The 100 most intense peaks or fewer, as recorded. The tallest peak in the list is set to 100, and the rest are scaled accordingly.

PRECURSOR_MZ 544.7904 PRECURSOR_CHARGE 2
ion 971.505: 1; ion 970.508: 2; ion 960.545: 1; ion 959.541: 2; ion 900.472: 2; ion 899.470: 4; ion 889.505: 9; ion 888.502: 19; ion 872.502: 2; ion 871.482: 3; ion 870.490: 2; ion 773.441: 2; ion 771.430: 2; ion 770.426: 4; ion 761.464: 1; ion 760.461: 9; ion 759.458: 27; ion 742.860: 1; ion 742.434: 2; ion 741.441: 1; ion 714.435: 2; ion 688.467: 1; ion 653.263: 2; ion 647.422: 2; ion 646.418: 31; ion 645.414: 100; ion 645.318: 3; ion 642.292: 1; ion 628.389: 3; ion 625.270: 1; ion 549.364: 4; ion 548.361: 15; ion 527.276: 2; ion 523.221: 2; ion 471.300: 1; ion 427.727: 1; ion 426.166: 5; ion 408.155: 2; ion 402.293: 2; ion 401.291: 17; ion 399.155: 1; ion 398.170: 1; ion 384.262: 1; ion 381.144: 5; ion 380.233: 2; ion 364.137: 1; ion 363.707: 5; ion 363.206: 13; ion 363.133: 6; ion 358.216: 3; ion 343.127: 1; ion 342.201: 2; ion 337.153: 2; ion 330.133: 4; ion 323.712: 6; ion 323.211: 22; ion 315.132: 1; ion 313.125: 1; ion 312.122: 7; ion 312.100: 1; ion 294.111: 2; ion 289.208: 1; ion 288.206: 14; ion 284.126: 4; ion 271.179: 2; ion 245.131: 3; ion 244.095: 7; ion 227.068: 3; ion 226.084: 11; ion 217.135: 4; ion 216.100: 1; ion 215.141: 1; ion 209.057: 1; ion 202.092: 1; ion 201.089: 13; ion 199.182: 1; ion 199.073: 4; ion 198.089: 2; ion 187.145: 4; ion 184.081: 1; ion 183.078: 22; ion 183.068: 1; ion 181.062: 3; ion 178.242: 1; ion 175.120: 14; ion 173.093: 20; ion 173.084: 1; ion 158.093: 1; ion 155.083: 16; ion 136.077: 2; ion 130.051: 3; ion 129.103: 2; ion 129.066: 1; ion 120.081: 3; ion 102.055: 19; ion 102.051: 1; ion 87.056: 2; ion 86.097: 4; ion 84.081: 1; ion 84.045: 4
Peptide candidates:
1. EAENPFLLR	high
Calculated mass: 1087.5662 Da
Precursor error: +0.0 ppm
Bonds covered: 8 of 8
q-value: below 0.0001
Order not fixed by the main ion series: none
Annotated peaks:
84.045: immonium E-H2O
86.097: immonium L/I
87.056: immonium N
102.055: a1
120.081: immonium F
158.093: y1-NH3
173.093: a2
175.120: y1
183.078: b2-H2O
184.081: b2-H2O 13C
201.089: b2
202.092: b2 13C
216.100: internal-EN-CO
217.135: internal-PF-CO
226.084: internal-EN-H2O
244.095: internal-EN
245.131: internal-PF
271.179: y2-NH3
288.206: y2
289.208: y2 13C
312.122: b3-H2O
313.125: b3-H2O 13C
315.132: internal-AEN
323.211: y5 2+
323.712: y5 2+ 13C
330.133: b3
358.216: internal-PFL
380.233: y6 2+
384.262: y3-NH3
401.291: y3
402.293: y3 13C
426.166: b4-H2O
471.300: internal-PFLL
523.221: b5-H2O
548.361: y4
549.364: y4 13C
628.389: y5-NH3
645.414: y5
646.418: y5 13C
647.422: y5 13C2
742.434: y6-NH3
759.458: y6
760.461: y6 13C
761.464: y6 13C2
870.490: y7-H2O
871.482: y7-NH3
888.502: y7
889.505: y7 13C
959.541: y8
960.545: y8 13C

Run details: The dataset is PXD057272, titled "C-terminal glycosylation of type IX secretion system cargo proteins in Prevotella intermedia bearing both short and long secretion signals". Sampled organism(s): Prevotella intermedia ATCC 25611 = DSM 20706. Sample details: strain: ATCC 25611; medium: brain-heart infusion and tryptic soy broth with hemin, vitamin K and cysteine; time: 24 h growth. Digest: trypsin. Spectra from Orbitrap Fusion Lumos.